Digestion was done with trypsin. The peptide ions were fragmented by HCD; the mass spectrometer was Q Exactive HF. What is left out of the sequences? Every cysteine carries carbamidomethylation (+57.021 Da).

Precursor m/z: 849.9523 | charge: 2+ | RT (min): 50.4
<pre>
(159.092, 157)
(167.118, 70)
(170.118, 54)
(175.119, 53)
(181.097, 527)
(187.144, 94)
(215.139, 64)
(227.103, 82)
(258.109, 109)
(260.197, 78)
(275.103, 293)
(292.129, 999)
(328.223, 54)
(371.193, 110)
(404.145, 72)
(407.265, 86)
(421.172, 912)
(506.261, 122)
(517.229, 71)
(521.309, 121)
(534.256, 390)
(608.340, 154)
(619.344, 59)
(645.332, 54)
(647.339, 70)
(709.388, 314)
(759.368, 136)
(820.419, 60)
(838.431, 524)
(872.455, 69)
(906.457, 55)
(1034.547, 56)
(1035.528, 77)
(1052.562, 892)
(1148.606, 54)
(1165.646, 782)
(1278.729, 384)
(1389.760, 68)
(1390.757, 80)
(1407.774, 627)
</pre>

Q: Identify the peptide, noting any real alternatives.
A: YQEIIK[hydroxyisobutyryl]ETSNFIK (highly likely)

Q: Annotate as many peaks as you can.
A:
- y(2), 260.197
- y(3), 407.265
- y(4), 521.309
- y(5), 608.340
- y(6), 709.388
- y(7), 838.431
- y(8), 1052.562
- y(9), 1165.646
- y(10), 1278.729
- y(11), 1407.774
- b(2), 292.129
- b(3), 421.172
- b(4), 534.256
- b(5), 647.339
- y(7)-H2O, 820.419
- y(8)-H2O, 1034.547
- y(8)-NH3, 1035.528
- y(11)-H2O, 1389.760
- y(11)-NH3, 1390.757
- b(2)-NH3, 275.103
- b(3)-NH3, 404.145
- b(4)-NH3, 517.229
- a(4), 506.261
- a(5), 619.344
- int QE, 258.109
- int IK[hydroxyisobutyryl], 328.223
- int QEI, 371.193

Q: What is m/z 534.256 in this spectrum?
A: At m/z 534.256: b(4), corresponding to the first 4 residues (YQEI), charge 1+.

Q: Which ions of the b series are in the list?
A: b2, b3, b4 and b5.

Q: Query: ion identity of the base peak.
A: Ion b(2) is the peak at m/z 292.129: the first 2 residues (YQ), charge 1+.

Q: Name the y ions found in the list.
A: y2, y3, y4, y5, y6, y7, y8, y9, y10 and y11.